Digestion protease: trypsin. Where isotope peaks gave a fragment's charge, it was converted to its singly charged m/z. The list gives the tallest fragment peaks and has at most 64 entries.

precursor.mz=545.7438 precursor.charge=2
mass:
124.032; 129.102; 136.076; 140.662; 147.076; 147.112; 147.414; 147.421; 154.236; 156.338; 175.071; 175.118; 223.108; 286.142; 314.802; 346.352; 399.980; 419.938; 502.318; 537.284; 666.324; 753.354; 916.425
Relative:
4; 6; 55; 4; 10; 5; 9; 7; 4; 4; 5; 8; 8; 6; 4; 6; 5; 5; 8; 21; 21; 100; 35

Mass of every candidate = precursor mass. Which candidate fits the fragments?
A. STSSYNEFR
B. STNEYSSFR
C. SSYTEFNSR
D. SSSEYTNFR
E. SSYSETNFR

E; SSYSETNFR.

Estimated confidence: confident
Fragment assignments: 136.08 [imm Y], 147.08 [a2], 175.07 [b2], 175.12 [y1], 537.28 [y4], 666.32 [y5], 753.35 [y6], 916.43 [y7]